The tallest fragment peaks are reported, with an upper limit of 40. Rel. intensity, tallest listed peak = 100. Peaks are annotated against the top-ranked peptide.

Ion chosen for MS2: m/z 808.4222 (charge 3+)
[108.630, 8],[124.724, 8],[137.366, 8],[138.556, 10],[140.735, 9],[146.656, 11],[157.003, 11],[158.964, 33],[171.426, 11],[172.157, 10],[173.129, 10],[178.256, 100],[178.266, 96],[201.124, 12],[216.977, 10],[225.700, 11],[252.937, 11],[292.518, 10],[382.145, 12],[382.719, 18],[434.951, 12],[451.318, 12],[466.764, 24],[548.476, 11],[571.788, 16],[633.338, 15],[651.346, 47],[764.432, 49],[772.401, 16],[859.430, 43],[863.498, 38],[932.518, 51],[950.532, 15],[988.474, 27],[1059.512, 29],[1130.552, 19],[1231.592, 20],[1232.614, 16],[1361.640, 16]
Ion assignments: y6 772.401 | y7 859.430 | y8 988.474 | y9 1059.512 | y10 1130.552 | y11 1231.592 | b4 651.346 | b5 764.432 | b6 863.498 | b7 950.532 | b4-H2O 633.338 | b7-H2O 932.518 | internal SL-CO 173.129 | internal SL 201.124
Suggested sequence: [TMTpro]-MGASLVSIETAAESSFLSYR
Conf.: very strong
Mods: a TMTpro tag on the N-terminus
Elemental formula: C100[13C]7H172N24[15N]2O35S
Share of listed intensity explained: 44%
Bond coverage: 10 of 19
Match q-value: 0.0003
From protein: Macrophage mannose receptor 1 (Mrc1, Q61830)
Location: 1265-1284
Precursor neutral mass: 2422.245 Da

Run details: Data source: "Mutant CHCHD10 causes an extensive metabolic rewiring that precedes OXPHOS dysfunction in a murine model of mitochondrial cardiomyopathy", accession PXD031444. Source species: Mus musculus. The sample: material: heart. The peptides result from digestion with trypsin. Mass spectrometer: Orbitrap Fusion Lumos. Fragmentation method: HCD.